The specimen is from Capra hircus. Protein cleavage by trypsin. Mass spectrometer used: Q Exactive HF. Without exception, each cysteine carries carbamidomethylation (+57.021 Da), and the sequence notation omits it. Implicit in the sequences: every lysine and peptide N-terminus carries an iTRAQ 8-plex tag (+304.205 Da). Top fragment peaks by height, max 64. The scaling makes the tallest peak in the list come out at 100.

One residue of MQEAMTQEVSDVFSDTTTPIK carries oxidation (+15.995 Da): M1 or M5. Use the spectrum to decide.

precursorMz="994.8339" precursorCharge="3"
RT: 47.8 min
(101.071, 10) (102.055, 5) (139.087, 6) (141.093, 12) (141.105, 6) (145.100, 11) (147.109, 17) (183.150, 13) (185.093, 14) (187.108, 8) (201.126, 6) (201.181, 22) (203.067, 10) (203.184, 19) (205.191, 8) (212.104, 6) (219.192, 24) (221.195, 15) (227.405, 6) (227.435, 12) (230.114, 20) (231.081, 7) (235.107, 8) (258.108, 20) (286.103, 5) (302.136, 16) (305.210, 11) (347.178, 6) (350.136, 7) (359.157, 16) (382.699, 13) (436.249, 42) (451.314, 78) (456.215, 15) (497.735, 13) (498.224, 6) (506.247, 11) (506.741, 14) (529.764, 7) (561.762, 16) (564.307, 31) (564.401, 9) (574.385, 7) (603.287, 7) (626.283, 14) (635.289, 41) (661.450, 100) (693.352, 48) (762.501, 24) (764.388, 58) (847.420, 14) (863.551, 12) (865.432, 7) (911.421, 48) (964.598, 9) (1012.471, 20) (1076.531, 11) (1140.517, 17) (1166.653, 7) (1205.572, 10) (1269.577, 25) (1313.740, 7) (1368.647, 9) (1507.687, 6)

Checked against b_1 at 436.249, b_3 at 693.352 and b_4 at 764.388: M5 fits, no fit for M1. The modification is placed on M5, which gives MQEAM(+15.99)TQEVSDVFSDTTTPIK.

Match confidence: secure
Fragment ions:
m/z 101.071: imm(Q)
m/z 102.055: imm(E)
m/z 187.108: internal VS
m/z 203.067: internal SD
m/z 212.104: internal TQ-H2O
m/z 230.114: internal TQ
m/z 235.107: internal FS
m/z 258.108: internal QE
m/z 302.136: internal VSD
m/z 305.210: cleaved tag
m/z 350.136: internal FSD
m/z 359.157: internal TQE
m/z 436.249: b_1
m/z 451.314: y_1
m/z 564.307: b_2
m/z 564.401: y_2
m/z 661.450: y_3
m/z 693.352: b_3
m/z 762.501: y_4
m/z 764.388: b_4
m/z 847.420: b_5-CH4SO
m/z 863.551: y_5
m/z 911.421: b_5
m/z 964.598: y_6
m/z 1012.471: b_6
m/z 1076.531: b_7-CH4SO
m/z 1140.517: b_7
m/z 1166.653: y_8
m/z 1205.572: b_8-CH4SO
m/z 1269.577: b_8
m/z 1313.740: y_9
m/z 1368.647: b_9